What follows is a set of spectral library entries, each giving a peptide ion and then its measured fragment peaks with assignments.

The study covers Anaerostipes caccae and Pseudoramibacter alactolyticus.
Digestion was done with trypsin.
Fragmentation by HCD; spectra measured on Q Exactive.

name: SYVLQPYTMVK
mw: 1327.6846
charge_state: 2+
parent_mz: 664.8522
MZ: [101.072,102.055,104.054,110.072,120.081,129.103,130.086,136.076,143.118,147.113,157.134,169.134,171.113,175.119,185.165,187.144,197.130,201.124,213.161,215.140,223.108,226.119,229.118,233.128,235.144,242.150,244.093,251.103,263.103,266.126,272.170,278.152,301.113,314.652,331.163,332.162,350.172,362.172,377.220,424.721,428.215,478.268,493.211,586.230,592.274,720.368,738.387,761.403,768.375,833.424,835.417,846.416,848.424,849.426,850.409,865.409,866.433,936.465,953.455,979.530,980.516,1002.504,1021.508,1078.584]
y: [143,81,58,195,321,267,55,396,87,177,102,74,136,140,142,157,67,162,77,110,999,55,101,67,83,153,71,884,68,67,64,55,58,55,59,70,470,119,99,52,63,152,87,51,100,76,808,55,68,59,84,76,96,306,57,68,95,68,62,227,121,66,53,119]
annotation: ["Imm-Q",null,"Imm-M",null,null,"y1-H2O","y1-NH3","Imm-Y",null,"y1",null,null,null,null,"internal VL-CO",null,null,null,"internal VL",null,"a2","internal QP",null,null,null,"internal LQ",null,"b2",null,null,null,null,null,null,null,"b3-H2O","b3","internal PYT","y3","y7-H2O++",null,"y4","internal PYTM",null,null,"y6-H2O","y6",null,null,"b7-H2O",null,null,"y7-H2O","y7-NH3",null,null,"y7",null,null,"y8",null,null,null,"y9"]
Reliability: firm, 99%